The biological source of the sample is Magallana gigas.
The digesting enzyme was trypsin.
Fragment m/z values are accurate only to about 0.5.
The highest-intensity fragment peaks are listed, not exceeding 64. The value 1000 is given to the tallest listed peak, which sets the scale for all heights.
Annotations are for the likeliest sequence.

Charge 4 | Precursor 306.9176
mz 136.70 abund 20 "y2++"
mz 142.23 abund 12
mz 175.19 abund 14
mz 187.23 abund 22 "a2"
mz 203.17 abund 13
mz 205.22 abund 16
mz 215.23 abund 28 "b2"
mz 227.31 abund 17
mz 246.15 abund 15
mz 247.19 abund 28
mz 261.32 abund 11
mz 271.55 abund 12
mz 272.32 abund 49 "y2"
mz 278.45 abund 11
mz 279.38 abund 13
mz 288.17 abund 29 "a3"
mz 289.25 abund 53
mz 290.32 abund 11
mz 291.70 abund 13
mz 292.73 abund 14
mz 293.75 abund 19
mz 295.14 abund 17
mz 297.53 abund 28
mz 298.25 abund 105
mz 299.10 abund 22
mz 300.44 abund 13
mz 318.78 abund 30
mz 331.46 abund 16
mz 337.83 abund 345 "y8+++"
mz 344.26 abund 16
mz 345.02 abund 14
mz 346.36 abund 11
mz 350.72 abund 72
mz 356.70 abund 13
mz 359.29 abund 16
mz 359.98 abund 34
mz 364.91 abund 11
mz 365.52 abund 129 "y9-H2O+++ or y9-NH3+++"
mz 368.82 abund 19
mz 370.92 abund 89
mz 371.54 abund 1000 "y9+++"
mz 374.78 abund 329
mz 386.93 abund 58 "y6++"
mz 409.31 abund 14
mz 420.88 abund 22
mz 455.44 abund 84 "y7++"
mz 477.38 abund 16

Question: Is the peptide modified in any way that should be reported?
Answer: No, none.

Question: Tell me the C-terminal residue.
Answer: Arginine, symbol R.

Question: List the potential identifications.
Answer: ITTHYTVHPR, near certain